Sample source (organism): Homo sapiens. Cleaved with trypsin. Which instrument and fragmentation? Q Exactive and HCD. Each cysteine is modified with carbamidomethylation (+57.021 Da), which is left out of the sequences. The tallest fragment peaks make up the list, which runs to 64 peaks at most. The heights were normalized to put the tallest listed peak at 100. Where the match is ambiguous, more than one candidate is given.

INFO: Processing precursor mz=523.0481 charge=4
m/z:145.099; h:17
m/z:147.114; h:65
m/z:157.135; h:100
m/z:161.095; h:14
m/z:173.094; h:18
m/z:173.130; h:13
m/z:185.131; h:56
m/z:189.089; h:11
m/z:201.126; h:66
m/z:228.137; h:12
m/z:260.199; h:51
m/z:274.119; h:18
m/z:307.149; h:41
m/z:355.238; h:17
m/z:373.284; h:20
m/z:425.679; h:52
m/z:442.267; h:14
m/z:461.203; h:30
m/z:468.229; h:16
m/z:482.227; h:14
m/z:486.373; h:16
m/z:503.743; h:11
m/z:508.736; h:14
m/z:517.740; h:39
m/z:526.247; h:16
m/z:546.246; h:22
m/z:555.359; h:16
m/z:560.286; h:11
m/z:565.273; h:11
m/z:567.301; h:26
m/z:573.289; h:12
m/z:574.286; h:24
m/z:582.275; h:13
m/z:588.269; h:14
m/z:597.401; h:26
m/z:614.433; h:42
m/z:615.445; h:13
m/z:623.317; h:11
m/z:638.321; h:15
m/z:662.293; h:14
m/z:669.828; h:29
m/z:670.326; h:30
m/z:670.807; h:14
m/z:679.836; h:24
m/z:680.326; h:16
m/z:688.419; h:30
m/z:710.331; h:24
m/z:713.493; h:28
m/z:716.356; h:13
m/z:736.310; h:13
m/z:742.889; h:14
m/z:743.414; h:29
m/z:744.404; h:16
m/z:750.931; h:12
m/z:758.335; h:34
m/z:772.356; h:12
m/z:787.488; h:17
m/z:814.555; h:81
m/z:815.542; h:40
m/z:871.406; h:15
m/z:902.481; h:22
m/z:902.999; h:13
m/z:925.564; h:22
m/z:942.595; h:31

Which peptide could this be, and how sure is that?
LATSTDHGHNLQTVQLLIK
Certainty: 99%
Other possibilities: none in contention

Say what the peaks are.
145.099 -> int. AT-28, 147.114 -> y1, 157.135 -> a2, 161.095 -> int. TS-28, 173.094 -> int. AT, 173.130 -> int. TV-28, 185.131 -> b2, 189.089 -> int. TS, 201.126 -> int. TV, 228.137 -> int. NL, 260.199 -> y2, 355.238 -> int. QLL, 373.284 -> y3, 442.267 -> int. LQTV, 486.373 -> y4, 508.736 -> b10-18^2, 517.740 -> b10^2, 565.273 -> b11-18^2, 574.286 -> b11^2, 597.401 -> y5-17, 614.433 -> y5, 638.321 -> b12^2, 679.836 -> b13-18^2, 680.326 -> b13-17^2, 713.493 -> y6, 750.931 -> y13^2, 814.555 -> y7, 902.481 -> y16^2, 925.564 -> y8-17, 942.595 -> y8

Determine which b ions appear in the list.
b2, b10, b11 and b12.

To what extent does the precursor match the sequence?
Against the calculated m/z of 523.0405, the error is +14.6 ppm.